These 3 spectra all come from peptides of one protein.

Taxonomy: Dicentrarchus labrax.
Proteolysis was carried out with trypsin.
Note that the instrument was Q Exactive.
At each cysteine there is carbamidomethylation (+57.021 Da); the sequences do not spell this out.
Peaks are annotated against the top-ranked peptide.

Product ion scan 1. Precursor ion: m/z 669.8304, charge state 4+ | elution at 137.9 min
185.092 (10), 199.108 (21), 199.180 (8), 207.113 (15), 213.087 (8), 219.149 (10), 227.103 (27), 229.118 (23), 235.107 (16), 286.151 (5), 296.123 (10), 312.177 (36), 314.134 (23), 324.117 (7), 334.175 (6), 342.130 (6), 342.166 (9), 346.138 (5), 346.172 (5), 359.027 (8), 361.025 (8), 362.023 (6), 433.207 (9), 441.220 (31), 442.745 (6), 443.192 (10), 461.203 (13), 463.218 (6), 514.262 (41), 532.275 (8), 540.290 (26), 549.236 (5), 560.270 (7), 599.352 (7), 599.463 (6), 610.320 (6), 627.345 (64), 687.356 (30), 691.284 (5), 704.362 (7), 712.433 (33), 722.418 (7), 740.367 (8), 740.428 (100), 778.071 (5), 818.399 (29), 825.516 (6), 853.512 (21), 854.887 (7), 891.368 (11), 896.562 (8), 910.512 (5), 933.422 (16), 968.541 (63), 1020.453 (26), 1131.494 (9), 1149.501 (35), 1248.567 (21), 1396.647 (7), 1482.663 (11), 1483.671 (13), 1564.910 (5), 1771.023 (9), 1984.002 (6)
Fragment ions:
* 312.177 = y2
* 441.220 = y3
* 540.290 = y4
* 687.356 = y5
* 818.399 = y6
* 933.422 = y7
* 1020.453 = y8
* 1149.501 = y9
* 1248.567 = y10
* 1482.663 = y12
* 854.887 = y14++
* 286.151 = b2
* 514.262 = b4
* 627.345 = b5
* 740.428 = b6
* 853.512 = b7
* 968.541 = b8
* 1131.494 = y9-H2O
* 610.320 = b5-NH3
* 722.418 = b6-H2O
* 599.352 = a5
* 712.433 = a6
* 825.516 = a7
* 185.092 = int. DP-CO
* 199.108 = int. PE-CO
* 207.113 = int. SF-CO
* 213.087 = int. DP
* 227.103 = int. PE
* 229.118 = int. VE
* 235.107 = int. SF
* 296.123 = int. PES-H2O
* 314.134 = int. PES
* 324.117 = int. DPE-H2O
* 334.175 = int. SFV
* 342.130 = int. DPE
* 461.203 = int. PESF
* 463.218 = int. ESFV
* 560.270 = int. PESFV
* 1483.671 = y12 13C
Plausible peptides:
- ERVELLLDPESFVESDMFVEHR	firm, 99%

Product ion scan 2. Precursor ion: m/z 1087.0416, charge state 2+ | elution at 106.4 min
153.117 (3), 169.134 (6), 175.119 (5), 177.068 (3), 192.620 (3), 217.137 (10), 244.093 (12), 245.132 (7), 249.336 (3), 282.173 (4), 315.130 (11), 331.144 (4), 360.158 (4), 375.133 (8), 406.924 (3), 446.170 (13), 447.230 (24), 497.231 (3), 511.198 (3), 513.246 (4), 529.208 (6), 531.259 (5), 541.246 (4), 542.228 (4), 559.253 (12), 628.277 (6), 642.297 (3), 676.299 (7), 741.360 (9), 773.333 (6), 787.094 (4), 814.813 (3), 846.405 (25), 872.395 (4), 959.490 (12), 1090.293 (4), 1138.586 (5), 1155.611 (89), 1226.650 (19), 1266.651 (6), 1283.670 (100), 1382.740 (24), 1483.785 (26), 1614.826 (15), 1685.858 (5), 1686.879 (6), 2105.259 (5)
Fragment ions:
* 175.119 = y1
* 447.230 = y5
* 676.299 = y7
* 846.405 = y9
* 959.490 = y10
* 1155.611 = y12
* 1226.650 = y13
* 1283.670 = y14
* 1382.740 = y15
* 1483.785 = y16
* 1614.826 = y17
* 1685.858 = y18
* 245.132 = b2
* 360.158 = b3
* 559.253 = b5
* 1138.586 = y12-NH3
* 1266.651 = y14-NH3
* 541.246 = b5-H2O
* 542.228 = b5-NH3
* 773.333 = b7-H2O
* 872.395 = b8-H2O
* 217.137 = a2
* 531.259 = a5
* 244.093 = int. DQ
* 315.130 = int. DQA
* 331.144 = int. QAM
* 375.133 = int. MDQ
* 446.170 = int. MDQA
Plausible peptides:
- IMDQAMTVGAPVIGLNDSGGAR	firm, 99%

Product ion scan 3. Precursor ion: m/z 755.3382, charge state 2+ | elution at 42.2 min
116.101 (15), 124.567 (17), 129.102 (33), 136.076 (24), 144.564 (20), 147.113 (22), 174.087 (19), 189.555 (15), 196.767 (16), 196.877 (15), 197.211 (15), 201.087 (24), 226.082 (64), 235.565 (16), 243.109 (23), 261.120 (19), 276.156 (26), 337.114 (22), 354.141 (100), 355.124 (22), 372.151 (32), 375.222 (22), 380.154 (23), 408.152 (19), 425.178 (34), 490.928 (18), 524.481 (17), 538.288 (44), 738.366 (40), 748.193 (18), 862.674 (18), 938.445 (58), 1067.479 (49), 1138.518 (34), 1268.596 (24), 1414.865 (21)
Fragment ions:
* 147.113 = y1
* 276.156 = y2
* 375.222 = y3
* 538.288 = y4
* 738.366 = y6
* 938.445 = y8
* 1067.479 = y9
* 1138.518 = y10
* 372.151 = b3
* 129.102 = y1-H2O
* 226.082 = b2-H2O
* 354.141 = b3-H2O
* 355.124 = b3-NH3
* 425.178 = b4-H2O
* 201.087 = int. AE
* 243.109 = int. NQ
* 136.076 = imm. Y
Plausible peptides:
- ENQAEAEAEYVEK	firm, 99%

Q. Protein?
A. Propionyl-CoA carboxylase beta chain, mitochondrial (pccb, A0A8C4H9D3).

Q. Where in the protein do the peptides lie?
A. ERVELLLDPESFVESDMFVEHR (89-110), IMDQAMTVGAPVIGLNDSGGAR (165-186), ENQAEAEAEYVEK (498-510).

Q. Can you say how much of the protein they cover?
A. 57 of 560 residues (10%).